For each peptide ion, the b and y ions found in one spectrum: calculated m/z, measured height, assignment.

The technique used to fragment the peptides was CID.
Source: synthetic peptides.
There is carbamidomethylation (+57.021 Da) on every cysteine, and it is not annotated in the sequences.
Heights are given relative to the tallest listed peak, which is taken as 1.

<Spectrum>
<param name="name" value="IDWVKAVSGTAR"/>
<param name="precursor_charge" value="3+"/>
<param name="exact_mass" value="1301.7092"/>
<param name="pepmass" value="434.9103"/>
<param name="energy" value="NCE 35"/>
<mz>202.6162 229.1183 246.1561 295.6665 321.6841 347.2037 357.2027 395.2325 404.2252 406.7369 415.1976 444.7667 450.2529 491.2572 514.2660 529.2875 537.8063 590.3256 595.3198 642.3610 661.3628 713.3981 812.4665</mz>
<intensity>0.010 0.200 0.050 0.010 0.010 0.030 0.040 0.120 0.120 0.320 0.060 0.100 0.010 0.190 0.040 0.140 1.000 0.010 0.330 0.010 0.030 0.030 0.030</intensity>
<ann>"y4++" "b2+" "y2+" "y6++" "b5++" "y3+" "b6++" "y8++" "y4+" "b7++" "b3+" "y9++" "b8++" "y5+" "b4+" "b10++" "y10++" "y6+" "y11++" "b5+" "y7+" "b6+" "b7+"</ann>
</Spectrum>

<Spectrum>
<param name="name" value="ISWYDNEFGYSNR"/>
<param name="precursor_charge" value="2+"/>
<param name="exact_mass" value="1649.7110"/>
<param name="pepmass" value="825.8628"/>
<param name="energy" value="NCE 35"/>
<mz>289.1619 376.1939 387.2027 539.2573 550.2660 551.2334 596.2787 632.7651 665.2930 725.8047 743.3471 769.3207 779.3359 872.3897 908.3785 986.4326 1055.4469 1101.4596 1112.4684 1264.5229 1275.5317 1362.5637 1450.6022 1476.6067 1537.6343</mz>
<intensity>0.038 0.577 0.051 0.282 0.077 0.038 1.000 0.026 0.192 0.756 0.923 0.333 0.167 0.308 0.192 0.487 0.167 0.667 0.077 0.474 0.205 0.038 0.090 0.026 0.038</intensity>
<ann>"y2+" "y3+" "b3+" "y4+" "b4+" "y9++" "y5+" "y10++" "b5+" "y11++" "y6+" "y12++" "b6+" "y7+" "b7+" "y8+" "b8+" "y9+" "b9+" "y10+" "b10+" "b11+" "y11+" "b12+" "y12+"</ann>
</Spectrum>

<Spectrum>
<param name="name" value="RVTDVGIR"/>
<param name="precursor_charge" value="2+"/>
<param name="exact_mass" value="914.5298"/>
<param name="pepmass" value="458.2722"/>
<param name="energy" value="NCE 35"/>
<mz>175.1190 345.2245 357.2245 444.2929 472.2514 571.3198 628.3413 660.3675 741.4254 759.4359</mz>
<intensity>0.080 0.010 0.020 1.000 0.820 0.030 0.060 0.030 0.090 0.050</intensity>
<ann>"y1+" "y3+" "b3+" "y4+" "b4+" "b5+" "b6+" "y6+" "b7+" "y7+"</ann>
</Spectrum>

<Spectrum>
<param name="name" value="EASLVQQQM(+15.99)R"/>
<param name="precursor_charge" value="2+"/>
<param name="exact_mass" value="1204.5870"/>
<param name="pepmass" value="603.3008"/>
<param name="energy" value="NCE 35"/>
<mz>175.1190 201.0870 288.1190 322.1544 353.6687 401.2031 403.2029 450.2129 459.7449 500.2715 503.2609 538.7795 578.2715 628.3301 706.3301 756.3887 805.3985 884.4472 918.4825 1005.5146 1031.4827</mz>
<intensity>0.020 0.020 0.030 0.090 0.040 0.040 0.070 0.220 0.080 0.160 0.280 0.020 0.350 0.040 1.000 0.040 0.310 0.030 0.040 0.030 0.020</intensity>
<ann>"y1+" "b2+" "b3+" "y2+" "y5++" "b4+" "y6++" "y3+" "y7++" "b5+" "y8++" "y9++" "y4+" "b6+" "y5+" "b7+" "y6+" "b8+" "y7+" "y8+" "b9+"</ann>
</Spectrum>

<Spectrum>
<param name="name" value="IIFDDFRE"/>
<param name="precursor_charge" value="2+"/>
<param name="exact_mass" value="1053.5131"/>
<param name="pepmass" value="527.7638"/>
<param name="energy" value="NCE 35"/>
<mz>227.1754 283.6321 374.2438 414.6798 451.2299 454.2372 471.2218 489.2708 566.2569 604.2977 681.2839 828.3522 907.4672 941.4363</mz>
<intensity>0.250 0.010 0.040 0.050 0.050 0.050 0.030 0.060 0.030 0.040 0.140 1.000 0.020 0.040</intensity>
<ann>"b2+" "y4++" "b3+" "y6++" "y3+" "b7++" "y7++" "b4+" "y4+" "b5+" "y5+" "y6+" "b7+" "y7+"</ann>
</Spectrum>

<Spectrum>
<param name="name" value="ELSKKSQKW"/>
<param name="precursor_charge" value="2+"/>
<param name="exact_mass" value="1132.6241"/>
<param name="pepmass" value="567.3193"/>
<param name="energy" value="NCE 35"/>
<mz>333.1921 446.2560 465.2744 502.7980 676.3777 801.4465 891.5047 929.5414</mz>
<intensity>0.154 0.461 1.000 0.231 0.154 0.077 0.154 0.077</intensity>
<ann>"y2+" "y7++" "b8++" "y8++" "y5+" "b7+" "y7+" "b8+"</ann>
</Spectrum>

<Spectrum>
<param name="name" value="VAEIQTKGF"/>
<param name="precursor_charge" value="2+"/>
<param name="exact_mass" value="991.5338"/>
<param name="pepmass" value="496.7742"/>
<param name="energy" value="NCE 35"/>
<mz>166.0863 171.1128 223.1077 300.1554 351.2027 385.7240 411.7214 413.2395 414.2347 447.2400 452.2504 541.2980 580.3090 642.3457 693.3930 770.4407 822.4356 827.4622 893.4727</mz>
<intensity>0.412 0.529 0.588 0.647 0.235 0.412 0.177 0.706 0.294 0.118 0.765 0.353 1.000 0.177 0.706 0.706 1.000 0.529 0.177</intensity>
<ann>"y1+" "b2+" "y2+" "b3+" "y3+" "b7++" "y7++" "b4+" "b8++" "y8++" "y4+" "b5+" "y5+" "b6+" "y6+" "b7+" "y7+" "b8+" "y8+"</ann>
</Spectrum>

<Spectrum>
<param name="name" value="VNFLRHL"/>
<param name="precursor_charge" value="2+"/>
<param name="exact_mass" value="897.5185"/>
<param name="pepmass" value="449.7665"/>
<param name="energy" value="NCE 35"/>
<mz>132.1019 214.1186 269.1608 343.2108 361.1870 384.2192 400.2323 425.2619 474.2711 538.3460 630.3722 685.4144 767.4311 799.4573</mz>
<intensity>0.020 0.420 0.110 0.290 0.220 0.530 0.890 0.290 0.010 0.550 0.180 1.000 0.190 0.130</intensity>
<ann>"y1+" "b2+" "y2+" "y5++" "b3+" "b6++" "y6++" "y3+" "b4+" "y4+" "b5+" "y5+" "b6+" "y6+"</ann>
</Spectrum>

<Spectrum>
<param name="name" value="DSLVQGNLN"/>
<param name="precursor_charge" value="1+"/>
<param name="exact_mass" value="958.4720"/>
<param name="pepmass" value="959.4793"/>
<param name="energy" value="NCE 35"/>
<mz>316.1503 415.2187 543.2773 545.2678 600.2988 644.3362 714.3417 757.4203 827.4258 844.4523</mz>
<intensity>0.020 0.070 0.100 0.310 0.060 0.110 0.150 0.050 1.000 0.030</intensity>
<ann>"b3+" "b4+" "b5+" "y5+" "b6+" "y6+" "b7+" "y7+" "b8+" "y8+"</ann>
</Spectrum>

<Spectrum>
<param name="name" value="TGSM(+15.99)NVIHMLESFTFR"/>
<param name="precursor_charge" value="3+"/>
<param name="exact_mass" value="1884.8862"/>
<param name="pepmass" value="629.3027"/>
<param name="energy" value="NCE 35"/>
<mz>212.1212 246.1084 285.6554 322.1874 329.1714 393.1439 423.2350 428.7027 450.2347 494.2230 507.1868 515.7549 550.7650 584.2844 606.2552 615.2863 640.8264 657.3355 658.8023 690.3607 719.3392 732.3365 747.3821 782.8604 786.3781 820.8998 856.3982 864.4158 892.9266 899.4622 987.4387 1030.5027 1100.5227 1167.5615</mz>
<intensity>0.029 0.057 0.029 0.086 0.029 0.057 0.257 0.343 0.057 0.400 0.143 0.229 0.314 0.772 0.629 0.600 0.229 0.772 0.257 0.257 0.143 0.086 0.629 0.057 0.886 0.743 0.171 1.000 0.371 0.457 0.057 0.428 0.029 0.057</intensity>
<ann>"y3++" "b3+" "y4++" "y2+" "y5++" "b4+" "y3+" "b8++" "y7++" "b9++" "b5+" "y8++" "b10++" "y9++" "b6+" "b11++" "y10++" "y5+" "b12++" "y11++" "b7+" "b13++" "y12++" "b14++" "y6+" "y13++" "b8+" "y14++" "y15++" "y7+" "b9+" "y8+" "b10+" "y9+"</ann>
</Spectrum>

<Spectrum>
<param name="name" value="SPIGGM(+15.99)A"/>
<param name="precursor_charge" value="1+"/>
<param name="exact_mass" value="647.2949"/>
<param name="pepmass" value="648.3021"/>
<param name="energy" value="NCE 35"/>
<mz>237.0903 294.1118 298.1761 351.1333 355.1976 412.2191 464.2173 559.2545 561.2701</mz>
<intensity>0.159 0.159 0.795 0.773 0.341 0.591 0.841 1.000 0.364</intensity>
<ann>"y2+" "y3+" "b3+" "y4+" "b4+" "b5+" "y5+" "b6+" "y6+"</ann>
</Spectrum>